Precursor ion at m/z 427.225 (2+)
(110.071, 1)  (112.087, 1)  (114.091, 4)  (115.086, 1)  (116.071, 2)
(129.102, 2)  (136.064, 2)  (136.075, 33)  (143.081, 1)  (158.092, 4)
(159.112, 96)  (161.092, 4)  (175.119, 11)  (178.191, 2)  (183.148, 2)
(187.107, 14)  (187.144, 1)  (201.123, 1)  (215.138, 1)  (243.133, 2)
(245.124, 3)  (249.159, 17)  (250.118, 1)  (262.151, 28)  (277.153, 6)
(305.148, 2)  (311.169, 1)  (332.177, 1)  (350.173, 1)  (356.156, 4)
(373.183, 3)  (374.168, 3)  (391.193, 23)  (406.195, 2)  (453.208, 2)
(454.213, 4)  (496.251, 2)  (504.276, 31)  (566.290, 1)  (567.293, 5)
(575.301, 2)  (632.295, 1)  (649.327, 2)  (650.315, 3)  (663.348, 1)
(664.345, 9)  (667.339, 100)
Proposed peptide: SVYIESR
Match confidence: 0.99
Formula: C37H60N10O13
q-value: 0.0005
Measured neutral mass: 852.435 Da
What each peak is:
y1: 175.12
y2: 262.15
y3: 391.19
y4: 504.28
y5: 667.34
b2: 187.11
b3: 350.17
y1-NH3: 158.09
y2-NH3: 245.12
y3-H2O: 373.18
y3-NH3: 374.17
y5-H2O: 649.33
y5-NH3: 650.32
a2: 159.11
int(IE-CO): 215.14
int(IE): 243.13
int(YI-CO): 249.16
int(YI): 277.15
int(YIE): 406.20
imm(R-NH3): 112.09
imm(Y): 136.08

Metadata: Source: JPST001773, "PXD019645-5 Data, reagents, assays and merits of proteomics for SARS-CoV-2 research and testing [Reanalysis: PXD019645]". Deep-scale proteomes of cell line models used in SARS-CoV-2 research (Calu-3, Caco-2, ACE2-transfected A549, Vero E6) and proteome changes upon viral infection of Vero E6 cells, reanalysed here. Cell lysate digested and fractionated offline (about 48 fractions); fractions analysed by LC-MS/MS on an Orbitrap Fusion Lumos, processed with MaxQuant. The peptides come from proteins digested with trypsin. Instrument used: Orbitrap Fusion Lumos.